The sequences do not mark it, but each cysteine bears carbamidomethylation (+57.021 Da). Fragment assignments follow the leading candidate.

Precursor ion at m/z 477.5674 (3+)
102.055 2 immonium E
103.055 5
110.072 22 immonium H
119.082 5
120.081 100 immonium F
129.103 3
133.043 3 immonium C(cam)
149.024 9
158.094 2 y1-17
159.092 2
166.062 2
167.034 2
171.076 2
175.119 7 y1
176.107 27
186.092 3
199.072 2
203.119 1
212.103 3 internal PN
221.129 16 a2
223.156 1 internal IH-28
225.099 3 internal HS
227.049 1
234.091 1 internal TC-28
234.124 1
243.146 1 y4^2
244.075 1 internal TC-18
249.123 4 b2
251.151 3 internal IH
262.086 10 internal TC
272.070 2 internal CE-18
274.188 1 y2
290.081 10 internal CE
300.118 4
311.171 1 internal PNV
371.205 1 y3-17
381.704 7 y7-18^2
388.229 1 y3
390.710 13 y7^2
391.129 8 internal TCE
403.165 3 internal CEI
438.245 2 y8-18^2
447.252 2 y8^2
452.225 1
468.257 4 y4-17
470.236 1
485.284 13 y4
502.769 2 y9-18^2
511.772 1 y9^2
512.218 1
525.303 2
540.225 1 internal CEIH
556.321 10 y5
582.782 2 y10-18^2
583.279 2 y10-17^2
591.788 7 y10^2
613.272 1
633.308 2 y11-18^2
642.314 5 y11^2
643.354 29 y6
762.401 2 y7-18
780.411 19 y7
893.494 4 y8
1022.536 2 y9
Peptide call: FTCEIHSAPNVR 99%
Molecular formula: C61H95N19O19S
Calculated monoisotopic mass: 1429.6772 Da
Precursor error: +2.2 ppm
Explained intensity: 82%
Cleavages seen: 11 of 11
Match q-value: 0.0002
Measured neutral mass: 1429.680 Da
Residues the ladder does not order: none

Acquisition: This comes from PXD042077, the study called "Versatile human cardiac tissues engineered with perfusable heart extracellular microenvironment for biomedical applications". Taxonomy: Sus scrofa domesticus. Conditions of this sample: material: decellularized heart extracellular matrix hydrogel. Digestion enzyme: trypsin. MS instrument: Q Exactive HF | fragmentation: HCD.